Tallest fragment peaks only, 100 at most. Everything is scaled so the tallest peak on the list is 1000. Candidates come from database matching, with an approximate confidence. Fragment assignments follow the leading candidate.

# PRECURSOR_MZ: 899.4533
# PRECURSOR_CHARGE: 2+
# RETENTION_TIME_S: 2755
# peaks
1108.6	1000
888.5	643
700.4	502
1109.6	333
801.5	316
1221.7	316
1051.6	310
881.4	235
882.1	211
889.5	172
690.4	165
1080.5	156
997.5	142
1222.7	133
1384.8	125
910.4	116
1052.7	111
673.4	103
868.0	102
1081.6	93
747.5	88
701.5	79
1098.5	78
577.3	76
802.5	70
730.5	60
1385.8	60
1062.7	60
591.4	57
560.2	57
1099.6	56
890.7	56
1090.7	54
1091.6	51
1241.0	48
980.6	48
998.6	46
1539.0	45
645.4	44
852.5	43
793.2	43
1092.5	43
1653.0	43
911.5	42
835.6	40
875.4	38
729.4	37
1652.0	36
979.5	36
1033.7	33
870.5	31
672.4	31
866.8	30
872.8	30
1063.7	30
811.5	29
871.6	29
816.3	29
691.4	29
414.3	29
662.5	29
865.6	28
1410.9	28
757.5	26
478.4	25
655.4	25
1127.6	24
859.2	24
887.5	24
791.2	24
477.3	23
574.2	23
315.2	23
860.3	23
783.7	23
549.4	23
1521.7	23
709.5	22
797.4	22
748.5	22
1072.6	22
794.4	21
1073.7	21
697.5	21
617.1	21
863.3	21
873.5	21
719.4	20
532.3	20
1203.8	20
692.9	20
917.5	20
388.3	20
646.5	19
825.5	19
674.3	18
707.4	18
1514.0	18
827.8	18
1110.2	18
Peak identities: [(388.3, "y4"), (700.4, "y7"), (801.5, "y8"), (888.5, "y9"), (1051.6, "y10"), (1108.6, "y11"), (1221.7, "y12"), (1384.8, "y13"), (757.5, "y14^2"), (414.3, "b4"), (577.3, "b5"), (690.4, "b6"), (747.5, "b7"), (910.4, "b8"), (997.5, "b9"), (1098.5, "b10"), (1410.9, "b13"), (1652.0, "b16"), (870.5, "y9-H2O"), (1033.7, "y10-H2O"), (1090.7, "y11-H2O"), (560.2, "b5-NH3"), (672.4, "b6-H2O"), (673.4, "b6-NH3"), (729.4, "b7-H2O"), (730.5, "b7-NH3"), (979.5, "b9-H2O"), (1080.5, "b10-H2O"), (1521.7, "b15-NH3"), (549.4, "a5"), (662.5, "a6"), (719.4, "a7"), (674.3, "b6-NH3 isotope"), (691.4, "b6 isotope"), (701.5, "y7 isotope"), (748.5, "b7 isotope"), (802.5, "y8 isotope"), (889.5, "y9 isotope"), (911.5, "b8 isotope"), (998.6, "b9 isotope"), (1052.7, "y10 isotope"), (1081.6, "b10-H2O isotope"), (1099.6, "b10 isotope"), (1109.6, "y11 isotope"), (1222.7, "y12 isotope"), (1385.8, "y13 isotope"), (1653.0, "b16 isotope")]
Best match: VNAEYIGYSTPNTGALK (99%)
Formula: C80H124N20O27; Explained intensity: 75%; Backbone bonds with an ion: 10 of 16; Species: Clostridioides difficile; Precursor neutral mass: 1796.892 Da; Order taken from the database: V1-A3, P11-T13, G14-L16

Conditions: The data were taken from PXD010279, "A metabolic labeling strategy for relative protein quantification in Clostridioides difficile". Source species: Clostridioides difficile 630. Experimental condition: strain: 630Δerm; material: cells; extract: cytosolic protein fraction; medium: brain heart infusion (BHI) complex medium; time: late exponential phase; internal standard: 15N-labelled cells grown on 15N-CDCM. Digestion protease: trypsin. MS instrument: LTQ Orbitrap Velos | fragmentation: CID. Fragment masses are of low resolution, good to about 0.5 m/z.